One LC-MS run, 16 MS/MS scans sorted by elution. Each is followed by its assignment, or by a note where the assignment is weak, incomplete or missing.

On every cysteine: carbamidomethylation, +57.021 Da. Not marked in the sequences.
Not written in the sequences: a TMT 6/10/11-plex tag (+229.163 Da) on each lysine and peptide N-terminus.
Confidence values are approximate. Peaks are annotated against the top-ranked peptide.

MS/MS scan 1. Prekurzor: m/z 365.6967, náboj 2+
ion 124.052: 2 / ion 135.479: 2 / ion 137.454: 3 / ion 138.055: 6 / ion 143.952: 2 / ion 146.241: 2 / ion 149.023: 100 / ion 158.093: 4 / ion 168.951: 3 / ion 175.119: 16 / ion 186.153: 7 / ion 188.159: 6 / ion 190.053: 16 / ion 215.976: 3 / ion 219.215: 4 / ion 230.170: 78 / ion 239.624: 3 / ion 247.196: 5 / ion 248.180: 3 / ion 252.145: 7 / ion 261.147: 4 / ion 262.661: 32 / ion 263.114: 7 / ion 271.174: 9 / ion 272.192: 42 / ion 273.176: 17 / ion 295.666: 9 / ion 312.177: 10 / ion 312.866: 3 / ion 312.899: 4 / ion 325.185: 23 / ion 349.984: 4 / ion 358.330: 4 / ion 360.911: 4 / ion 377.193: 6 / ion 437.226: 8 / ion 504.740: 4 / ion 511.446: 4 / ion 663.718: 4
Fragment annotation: no assignments
Best hit: no confident match

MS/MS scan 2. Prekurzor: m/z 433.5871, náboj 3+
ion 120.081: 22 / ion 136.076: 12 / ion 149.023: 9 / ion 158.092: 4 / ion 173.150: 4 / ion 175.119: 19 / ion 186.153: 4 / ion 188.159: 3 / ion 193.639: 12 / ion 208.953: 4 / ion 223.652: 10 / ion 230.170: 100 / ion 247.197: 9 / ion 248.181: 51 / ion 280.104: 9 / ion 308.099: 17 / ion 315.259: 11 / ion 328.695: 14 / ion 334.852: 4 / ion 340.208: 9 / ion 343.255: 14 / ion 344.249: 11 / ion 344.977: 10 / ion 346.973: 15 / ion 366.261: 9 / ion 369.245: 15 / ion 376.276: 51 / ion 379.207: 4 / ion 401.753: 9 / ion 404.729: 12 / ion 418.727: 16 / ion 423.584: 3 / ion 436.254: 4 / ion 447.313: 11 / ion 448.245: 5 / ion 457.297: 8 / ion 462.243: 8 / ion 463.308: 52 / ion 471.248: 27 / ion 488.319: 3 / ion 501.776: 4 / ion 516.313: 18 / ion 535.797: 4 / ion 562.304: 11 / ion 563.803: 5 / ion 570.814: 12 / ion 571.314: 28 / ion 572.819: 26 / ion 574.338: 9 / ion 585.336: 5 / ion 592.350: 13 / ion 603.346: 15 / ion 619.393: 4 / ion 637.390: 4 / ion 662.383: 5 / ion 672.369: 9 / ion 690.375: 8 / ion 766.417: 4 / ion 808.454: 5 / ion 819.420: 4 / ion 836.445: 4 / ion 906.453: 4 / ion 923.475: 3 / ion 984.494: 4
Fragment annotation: 120.08 is imm. F; 193.64 is b1 2+; 230.17 is intact tag; 376.28 is y1; 418.73 is b5 2+; 448.25 is y6-H2O 2+; 462.24 is b6 2+; 463.31 is y2; 516.31 is b2-NH3; 574.34 is y3-H2O; 592.35 is y3; 603.35 is b3-NH3; 690.38 is b4-NH3; 766.42 is y5; 808.45 is a5; 819.42 is b5-NH3; 836.45 is b5; 906.45 is b6-NH3; 923.48 is b6
Best hit: RFSSESK (medium, 75%)

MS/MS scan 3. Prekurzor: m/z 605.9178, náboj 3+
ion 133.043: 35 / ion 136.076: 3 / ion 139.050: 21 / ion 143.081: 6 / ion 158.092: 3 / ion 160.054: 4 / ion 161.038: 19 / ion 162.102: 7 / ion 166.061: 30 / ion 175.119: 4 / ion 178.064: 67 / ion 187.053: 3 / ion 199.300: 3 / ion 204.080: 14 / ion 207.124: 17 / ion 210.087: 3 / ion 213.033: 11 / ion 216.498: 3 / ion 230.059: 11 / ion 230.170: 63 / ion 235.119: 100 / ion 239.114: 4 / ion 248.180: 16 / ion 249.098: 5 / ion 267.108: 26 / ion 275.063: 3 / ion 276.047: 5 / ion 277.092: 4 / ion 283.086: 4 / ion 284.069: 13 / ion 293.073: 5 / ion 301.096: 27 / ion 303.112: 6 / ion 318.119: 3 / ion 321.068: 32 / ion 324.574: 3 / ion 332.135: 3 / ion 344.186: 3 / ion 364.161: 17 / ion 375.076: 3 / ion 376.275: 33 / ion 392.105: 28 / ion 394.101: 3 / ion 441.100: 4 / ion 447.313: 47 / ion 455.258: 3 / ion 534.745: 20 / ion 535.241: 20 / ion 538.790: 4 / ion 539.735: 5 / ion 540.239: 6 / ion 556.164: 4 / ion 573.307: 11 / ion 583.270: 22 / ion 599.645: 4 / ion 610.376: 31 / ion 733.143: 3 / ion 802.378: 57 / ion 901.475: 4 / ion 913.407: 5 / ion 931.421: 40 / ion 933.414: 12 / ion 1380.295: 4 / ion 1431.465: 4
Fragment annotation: no assignments
Best hit: not identified

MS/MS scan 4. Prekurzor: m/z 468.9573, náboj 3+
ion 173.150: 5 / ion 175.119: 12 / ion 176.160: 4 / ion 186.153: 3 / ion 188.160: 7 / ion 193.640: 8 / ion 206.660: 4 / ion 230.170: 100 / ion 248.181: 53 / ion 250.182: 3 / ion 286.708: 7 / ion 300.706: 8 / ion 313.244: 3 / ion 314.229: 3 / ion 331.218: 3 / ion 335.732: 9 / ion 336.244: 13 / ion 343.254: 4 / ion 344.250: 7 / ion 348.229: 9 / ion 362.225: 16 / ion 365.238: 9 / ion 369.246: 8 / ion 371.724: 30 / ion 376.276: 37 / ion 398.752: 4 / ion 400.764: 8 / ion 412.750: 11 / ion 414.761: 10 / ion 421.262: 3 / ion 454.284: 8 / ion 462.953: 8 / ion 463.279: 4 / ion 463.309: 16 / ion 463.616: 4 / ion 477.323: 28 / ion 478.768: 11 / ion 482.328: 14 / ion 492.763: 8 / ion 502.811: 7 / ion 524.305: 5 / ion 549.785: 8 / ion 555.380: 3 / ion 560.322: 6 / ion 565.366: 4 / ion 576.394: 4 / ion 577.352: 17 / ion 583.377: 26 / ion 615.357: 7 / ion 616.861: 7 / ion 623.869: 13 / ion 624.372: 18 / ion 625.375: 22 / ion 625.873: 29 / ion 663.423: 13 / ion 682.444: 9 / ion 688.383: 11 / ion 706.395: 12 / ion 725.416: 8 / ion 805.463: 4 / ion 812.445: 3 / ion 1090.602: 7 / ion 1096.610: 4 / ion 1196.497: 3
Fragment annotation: 193.64 is b1 2+; 230.17 is intact tag; 250.18 is b2 2+; 300.71 is b3 2+; 376.28 is y1; 414.76 is b5 2+; 462.95 is parent-H2O 3+; 463.28 is parent-NH3 3+; 463.31 is y2; 463.62 is parent-NH3 3+ iso1; 482.33 is b2-NH3; 560.32 is y3-NH3; 577.35 is y3; 583.38 is b3-NH3; 682.44 is b4-NH3; 688.38 is y4-H2O; 706.40 is y4; 805.46 is y5
Best hit: RITVENSK (high, 98%)
Mods: only the fixed ones | Precursor mass error: -0.1 ppm | Bonds covered: 7 of 7 | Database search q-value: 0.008

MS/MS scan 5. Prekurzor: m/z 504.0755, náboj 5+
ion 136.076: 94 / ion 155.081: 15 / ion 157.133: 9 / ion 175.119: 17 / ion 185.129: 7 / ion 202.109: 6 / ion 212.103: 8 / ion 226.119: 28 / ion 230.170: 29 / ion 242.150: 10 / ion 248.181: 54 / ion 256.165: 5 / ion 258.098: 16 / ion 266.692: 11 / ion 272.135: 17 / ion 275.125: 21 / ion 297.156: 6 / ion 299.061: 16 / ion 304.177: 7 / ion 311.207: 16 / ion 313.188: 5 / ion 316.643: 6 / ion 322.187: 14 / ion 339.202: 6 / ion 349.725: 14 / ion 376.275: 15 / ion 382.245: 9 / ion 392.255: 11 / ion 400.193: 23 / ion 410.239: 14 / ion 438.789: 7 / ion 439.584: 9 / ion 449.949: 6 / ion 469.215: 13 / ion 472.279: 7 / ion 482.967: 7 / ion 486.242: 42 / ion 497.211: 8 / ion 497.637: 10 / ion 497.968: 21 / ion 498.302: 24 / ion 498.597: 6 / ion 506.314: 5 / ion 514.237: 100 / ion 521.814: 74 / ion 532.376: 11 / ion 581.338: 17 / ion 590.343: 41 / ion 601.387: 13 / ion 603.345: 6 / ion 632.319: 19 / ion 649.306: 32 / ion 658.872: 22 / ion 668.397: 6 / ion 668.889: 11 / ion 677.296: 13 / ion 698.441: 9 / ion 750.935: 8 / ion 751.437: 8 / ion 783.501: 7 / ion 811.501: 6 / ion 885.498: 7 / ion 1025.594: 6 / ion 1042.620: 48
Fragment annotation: no assignments
Best hit: unassigned

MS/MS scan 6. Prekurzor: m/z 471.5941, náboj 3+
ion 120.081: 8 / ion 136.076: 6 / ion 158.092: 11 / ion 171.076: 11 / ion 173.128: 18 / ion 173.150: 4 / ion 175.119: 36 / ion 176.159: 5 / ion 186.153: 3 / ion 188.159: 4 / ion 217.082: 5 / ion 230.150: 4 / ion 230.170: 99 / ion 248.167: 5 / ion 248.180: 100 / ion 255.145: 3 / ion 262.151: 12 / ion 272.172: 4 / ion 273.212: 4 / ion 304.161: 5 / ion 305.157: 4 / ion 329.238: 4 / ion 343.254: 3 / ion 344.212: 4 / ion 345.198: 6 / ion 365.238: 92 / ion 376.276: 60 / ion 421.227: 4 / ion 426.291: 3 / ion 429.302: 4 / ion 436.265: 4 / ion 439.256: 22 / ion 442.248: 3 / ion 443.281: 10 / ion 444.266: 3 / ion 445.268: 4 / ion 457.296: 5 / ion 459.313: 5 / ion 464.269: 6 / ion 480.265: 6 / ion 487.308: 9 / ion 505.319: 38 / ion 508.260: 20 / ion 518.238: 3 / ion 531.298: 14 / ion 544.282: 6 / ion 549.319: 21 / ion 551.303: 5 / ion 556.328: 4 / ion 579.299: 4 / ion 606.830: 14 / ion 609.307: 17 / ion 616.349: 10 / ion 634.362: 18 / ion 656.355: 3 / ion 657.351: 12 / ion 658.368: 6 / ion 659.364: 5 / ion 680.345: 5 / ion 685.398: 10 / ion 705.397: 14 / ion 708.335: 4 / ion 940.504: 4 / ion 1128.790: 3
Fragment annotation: no assignments
Best hit: not identified

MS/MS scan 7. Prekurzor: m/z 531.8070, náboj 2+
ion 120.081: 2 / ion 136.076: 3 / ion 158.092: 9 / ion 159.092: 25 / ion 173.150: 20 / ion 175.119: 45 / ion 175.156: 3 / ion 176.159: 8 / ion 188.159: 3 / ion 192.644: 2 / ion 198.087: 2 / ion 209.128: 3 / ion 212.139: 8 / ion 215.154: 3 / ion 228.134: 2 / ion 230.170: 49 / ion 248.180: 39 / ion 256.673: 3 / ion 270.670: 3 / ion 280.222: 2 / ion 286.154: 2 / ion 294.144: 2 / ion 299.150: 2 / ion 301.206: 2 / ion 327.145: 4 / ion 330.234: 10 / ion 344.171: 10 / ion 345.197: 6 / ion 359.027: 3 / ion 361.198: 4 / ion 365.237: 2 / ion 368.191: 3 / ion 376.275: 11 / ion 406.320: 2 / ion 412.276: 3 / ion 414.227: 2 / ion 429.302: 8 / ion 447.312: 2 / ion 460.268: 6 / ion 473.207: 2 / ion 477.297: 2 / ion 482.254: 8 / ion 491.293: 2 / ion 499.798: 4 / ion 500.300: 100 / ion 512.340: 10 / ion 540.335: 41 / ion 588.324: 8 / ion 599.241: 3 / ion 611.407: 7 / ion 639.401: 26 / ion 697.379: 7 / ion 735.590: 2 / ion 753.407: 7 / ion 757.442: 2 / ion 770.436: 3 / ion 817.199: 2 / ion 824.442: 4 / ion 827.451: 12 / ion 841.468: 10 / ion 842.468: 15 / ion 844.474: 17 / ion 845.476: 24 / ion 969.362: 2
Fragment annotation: no assignments
Best hit: no peptide assigned

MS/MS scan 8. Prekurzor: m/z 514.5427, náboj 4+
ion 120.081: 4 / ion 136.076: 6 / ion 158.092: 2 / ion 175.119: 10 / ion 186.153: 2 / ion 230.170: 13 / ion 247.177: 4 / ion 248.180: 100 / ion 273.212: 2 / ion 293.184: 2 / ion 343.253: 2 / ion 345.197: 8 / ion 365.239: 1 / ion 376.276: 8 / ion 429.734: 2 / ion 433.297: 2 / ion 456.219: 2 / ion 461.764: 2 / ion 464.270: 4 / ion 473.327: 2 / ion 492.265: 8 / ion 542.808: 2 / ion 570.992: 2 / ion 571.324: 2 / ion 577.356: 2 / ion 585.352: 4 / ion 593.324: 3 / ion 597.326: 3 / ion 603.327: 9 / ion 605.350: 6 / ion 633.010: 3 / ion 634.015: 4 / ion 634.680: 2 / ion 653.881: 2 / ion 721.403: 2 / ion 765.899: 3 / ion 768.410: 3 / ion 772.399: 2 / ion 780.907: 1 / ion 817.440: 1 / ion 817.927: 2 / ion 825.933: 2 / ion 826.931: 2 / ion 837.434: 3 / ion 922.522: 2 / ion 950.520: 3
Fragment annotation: no assignments
Best hit: no peptide assigned

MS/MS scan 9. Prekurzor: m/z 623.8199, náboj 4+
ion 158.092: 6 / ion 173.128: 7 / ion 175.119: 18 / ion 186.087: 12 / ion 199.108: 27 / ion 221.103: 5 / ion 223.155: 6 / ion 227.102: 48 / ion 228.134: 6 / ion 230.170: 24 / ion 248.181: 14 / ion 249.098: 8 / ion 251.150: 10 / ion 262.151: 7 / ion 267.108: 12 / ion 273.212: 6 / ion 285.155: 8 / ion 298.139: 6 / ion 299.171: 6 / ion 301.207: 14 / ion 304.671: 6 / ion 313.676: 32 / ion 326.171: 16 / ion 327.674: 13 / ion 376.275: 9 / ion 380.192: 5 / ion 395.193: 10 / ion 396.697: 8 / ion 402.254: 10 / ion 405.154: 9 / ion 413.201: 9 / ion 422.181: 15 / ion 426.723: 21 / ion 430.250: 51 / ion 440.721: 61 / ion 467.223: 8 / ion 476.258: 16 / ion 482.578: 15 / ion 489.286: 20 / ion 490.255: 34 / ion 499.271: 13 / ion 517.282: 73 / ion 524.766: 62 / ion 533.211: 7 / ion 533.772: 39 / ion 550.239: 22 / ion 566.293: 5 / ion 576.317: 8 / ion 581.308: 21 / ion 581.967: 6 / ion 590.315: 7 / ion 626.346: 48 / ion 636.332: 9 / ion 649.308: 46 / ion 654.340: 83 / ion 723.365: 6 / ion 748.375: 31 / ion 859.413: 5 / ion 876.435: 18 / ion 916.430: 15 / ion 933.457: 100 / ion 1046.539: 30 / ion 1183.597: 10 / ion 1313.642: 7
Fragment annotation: no assignments
Best hit: no confident match

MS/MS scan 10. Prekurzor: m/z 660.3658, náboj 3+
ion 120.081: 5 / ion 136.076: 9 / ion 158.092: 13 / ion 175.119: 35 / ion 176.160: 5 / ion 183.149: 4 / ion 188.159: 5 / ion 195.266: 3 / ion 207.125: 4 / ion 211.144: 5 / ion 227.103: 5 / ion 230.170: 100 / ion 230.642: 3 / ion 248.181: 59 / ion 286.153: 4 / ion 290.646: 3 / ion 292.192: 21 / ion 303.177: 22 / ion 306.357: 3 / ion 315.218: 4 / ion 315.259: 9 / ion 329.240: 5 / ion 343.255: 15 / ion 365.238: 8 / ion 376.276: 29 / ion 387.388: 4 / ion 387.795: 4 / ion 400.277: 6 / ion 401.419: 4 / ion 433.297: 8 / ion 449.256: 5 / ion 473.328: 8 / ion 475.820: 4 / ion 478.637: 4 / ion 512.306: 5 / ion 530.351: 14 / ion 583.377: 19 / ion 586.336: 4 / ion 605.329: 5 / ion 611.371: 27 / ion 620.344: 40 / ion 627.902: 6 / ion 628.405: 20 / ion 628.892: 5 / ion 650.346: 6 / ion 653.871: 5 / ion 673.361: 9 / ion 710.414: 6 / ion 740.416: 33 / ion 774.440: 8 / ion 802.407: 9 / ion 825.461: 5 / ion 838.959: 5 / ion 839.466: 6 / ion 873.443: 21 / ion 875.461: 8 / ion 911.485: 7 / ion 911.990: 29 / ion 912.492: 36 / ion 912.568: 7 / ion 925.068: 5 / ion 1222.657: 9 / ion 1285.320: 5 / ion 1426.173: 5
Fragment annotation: no assignments
Best hit: unknown

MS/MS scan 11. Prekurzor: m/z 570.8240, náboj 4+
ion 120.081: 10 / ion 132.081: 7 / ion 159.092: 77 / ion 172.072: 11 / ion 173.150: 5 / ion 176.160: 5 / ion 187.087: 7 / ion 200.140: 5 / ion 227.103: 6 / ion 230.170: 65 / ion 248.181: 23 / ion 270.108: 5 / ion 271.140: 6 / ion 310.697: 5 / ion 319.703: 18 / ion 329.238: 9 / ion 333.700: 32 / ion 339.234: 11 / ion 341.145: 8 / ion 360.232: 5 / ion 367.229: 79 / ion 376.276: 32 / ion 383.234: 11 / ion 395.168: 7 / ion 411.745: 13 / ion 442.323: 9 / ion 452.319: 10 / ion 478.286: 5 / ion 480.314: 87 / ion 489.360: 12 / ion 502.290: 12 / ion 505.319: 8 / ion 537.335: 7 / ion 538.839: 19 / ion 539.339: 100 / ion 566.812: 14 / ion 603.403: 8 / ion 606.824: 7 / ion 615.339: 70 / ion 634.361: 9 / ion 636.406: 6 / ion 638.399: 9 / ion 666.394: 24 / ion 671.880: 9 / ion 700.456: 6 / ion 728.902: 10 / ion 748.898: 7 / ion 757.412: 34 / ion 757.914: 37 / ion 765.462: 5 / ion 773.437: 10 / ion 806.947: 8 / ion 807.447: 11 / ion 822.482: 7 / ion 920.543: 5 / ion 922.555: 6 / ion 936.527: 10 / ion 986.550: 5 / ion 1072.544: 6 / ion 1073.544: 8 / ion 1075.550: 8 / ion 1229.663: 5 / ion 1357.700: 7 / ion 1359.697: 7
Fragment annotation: no assignments
Best hit: unknown

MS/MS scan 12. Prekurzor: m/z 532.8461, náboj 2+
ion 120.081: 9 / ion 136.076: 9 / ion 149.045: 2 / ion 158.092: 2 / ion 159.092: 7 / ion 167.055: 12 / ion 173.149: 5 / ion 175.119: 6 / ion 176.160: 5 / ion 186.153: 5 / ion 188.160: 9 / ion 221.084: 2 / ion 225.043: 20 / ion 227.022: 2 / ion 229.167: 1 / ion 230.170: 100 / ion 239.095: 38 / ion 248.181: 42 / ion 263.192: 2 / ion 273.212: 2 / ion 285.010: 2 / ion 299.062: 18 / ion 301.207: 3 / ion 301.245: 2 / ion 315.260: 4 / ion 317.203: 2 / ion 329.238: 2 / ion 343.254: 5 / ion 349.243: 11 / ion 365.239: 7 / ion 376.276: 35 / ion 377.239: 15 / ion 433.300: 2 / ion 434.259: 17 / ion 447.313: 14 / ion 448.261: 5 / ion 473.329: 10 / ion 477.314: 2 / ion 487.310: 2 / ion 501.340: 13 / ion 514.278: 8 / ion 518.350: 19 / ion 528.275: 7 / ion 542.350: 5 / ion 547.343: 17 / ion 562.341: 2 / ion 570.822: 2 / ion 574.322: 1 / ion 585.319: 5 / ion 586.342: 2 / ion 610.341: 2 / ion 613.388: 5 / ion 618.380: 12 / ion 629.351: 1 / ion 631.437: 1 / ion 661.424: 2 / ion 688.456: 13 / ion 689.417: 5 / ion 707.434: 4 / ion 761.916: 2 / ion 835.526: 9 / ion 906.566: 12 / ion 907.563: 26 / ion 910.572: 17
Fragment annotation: no assignments
Best hit: no peptide assigned

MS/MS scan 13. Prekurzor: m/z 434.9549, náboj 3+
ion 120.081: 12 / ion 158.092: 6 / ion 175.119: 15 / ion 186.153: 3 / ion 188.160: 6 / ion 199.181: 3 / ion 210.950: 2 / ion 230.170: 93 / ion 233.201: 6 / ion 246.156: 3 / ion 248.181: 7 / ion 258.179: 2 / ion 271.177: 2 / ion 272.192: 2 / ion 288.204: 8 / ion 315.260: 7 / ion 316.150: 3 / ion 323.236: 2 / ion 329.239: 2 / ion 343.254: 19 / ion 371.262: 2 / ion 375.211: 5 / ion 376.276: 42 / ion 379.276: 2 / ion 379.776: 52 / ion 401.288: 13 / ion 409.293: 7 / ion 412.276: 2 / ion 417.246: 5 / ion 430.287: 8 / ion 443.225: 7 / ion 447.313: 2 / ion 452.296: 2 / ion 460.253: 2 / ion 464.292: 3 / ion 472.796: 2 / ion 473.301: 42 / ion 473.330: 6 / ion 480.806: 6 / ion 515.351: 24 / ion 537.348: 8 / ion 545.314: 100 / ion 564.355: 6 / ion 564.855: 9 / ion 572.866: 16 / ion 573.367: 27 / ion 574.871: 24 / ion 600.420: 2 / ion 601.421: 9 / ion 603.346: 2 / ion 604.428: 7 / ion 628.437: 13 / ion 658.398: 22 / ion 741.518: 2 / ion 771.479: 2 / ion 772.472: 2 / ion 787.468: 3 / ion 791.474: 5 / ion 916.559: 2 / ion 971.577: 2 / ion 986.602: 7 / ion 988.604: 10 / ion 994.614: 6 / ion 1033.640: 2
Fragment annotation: 230.17 is intact tag; 258.18 is y2-NH3 2+; 315.26 is a1; 316.15 is int(SDL); 323.24 is y3 2+; 343.25 is b1; 371.26 is y4-NH3 2+; 376.28 is y1; 379.78 is y4 2+; 412.28 is b2-H2O; 430.29 is b2; 464.29 is b6 2+; 480.81 is y6 2+; 515.35 is y2-NH3; 545.31 is b3; 628.44 is y3-NH3; 658.40 is b4; 741.52 is y4-NH3; 771.48 is b5
Best hit: LSDLLRK (low, 45%); LSDLIRK (low, 45%)

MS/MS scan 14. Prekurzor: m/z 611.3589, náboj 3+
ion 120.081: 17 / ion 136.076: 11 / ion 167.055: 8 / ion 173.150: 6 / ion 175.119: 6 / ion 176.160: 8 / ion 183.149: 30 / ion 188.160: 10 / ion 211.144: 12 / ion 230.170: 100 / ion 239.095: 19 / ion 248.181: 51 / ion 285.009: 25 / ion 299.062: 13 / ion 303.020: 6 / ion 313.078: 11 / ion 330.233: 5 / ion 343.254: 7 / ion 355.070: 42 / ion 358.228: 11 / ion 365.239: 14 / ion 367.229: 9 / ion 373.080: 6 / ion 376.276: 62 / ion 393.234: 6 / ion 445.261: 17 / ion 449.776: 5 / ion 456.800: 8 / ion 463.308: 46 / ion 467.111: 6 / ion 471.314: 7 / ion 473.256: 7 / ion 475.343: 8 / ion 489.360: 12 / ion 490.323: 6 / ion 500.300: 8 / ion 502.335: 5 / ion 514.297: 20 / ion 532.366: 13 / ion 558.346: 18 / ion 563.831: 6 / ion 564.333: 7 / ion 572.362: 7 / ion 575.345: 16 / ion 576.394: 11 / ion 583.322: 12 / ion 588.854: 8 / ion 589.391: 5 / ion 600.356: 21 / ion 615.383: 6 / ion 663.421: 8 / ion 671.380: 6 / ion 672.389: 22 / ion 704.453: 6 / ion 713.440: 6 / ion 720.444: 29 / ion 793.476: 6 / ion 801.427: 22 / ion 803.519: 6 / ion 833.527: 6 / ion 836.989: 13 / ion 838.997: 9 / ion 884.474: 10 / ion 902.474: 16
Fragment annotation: 230.17 is intact tag; 330.23 is a1; 358.23 is b1; 376.28 is y1; 445.26 is b2; 463.31 is y2; 558.35 is b3; 576.39 is y3; 663.42 is y4; 672.39 is b4; 720.44 is y5; 801.43 is b5; 833.53 is y6; 884.47 is b6-H2O; 902.47 is b6
Best hit: QSINETPLGSLSK (fairly high, 90%)
Mods: only the fixed ones | Precursor mass error: +5.0 ppm | Bonds covered: 12 of 12 | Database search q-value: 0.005

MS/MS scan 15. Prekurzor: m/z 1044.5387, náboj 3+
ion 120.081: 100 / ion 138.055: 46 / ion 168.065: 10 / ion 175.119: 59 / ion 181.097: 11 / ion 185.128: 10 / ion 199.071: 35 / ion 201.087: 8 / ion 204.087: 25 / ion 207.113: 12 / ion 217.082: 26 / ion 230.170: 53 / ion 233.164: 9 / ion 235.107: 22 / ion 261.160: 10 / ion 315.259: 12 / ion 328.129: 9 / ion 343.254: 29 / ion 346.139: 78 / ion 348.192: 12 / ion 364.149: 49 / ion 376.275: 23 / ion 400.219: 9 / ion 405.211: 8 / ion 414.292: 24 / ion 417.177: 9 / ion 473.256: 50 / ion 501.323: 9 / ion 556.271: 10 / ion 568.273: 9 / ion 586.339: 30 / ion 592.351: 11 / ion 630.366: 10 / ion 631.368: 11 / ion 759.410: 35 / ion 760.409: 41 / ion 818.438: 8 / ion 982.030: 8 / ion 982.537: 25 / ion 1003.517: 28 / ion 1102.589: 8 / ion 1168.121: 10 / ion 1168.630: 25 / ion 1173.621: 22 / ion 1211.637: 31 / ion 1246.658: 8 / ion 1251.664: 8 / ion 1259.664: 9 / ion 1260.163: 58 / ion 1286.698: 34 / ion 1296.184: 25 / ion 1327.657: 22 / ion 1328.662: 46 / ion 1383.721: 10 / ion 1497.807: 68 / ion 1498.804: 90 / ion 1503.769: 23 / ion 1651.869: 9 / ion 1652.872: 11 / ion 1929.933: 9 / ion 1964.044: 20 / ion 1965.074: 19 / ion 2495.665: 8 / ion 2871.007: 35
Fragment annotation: no assignments
Best hit: none found

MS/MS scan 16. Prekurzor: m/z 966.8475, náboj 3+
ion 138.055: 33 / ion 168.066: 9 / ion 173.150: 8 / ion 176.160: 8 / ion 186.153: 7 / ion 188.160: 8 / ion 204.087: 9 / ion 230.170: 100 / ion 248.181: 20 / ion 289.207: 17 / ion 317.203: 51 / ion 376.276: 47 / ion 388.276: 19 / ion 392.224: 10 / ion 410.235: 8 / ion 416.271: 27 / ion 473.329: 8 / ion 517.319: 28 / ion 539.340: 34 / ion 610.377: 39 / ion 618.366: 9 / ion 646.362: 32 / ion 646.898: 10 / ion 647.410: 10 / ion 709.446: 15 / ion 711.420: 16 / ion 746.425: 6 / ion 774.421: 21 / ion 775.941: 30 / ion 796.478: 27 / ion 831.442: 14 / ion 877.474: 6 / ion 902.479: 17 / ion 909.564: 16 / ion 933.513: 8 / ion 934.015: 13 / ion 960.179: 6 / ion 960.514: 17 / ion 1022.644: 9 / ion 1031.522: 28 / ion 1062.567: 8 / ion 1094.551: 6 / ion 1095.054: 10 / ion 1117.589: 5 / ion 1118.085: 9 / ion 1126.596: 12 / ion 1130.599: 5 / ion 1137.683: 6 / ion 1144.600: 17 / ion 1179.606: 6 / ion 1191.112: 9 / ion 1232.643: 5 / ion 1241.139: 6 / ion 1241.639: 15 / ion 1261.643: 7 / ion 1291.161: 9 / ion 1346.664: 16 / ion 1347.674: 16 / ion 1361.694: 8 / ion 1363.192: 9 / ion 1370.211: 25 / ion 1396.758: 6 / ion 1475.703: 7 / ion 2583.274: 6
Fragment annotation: no assignments
Best hit: not identified

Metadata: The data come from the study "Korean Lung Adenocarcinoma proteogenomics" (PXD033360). Sample origin: Homo sapiens. Digest: trypsin. Measured on Q Exactive (HCD).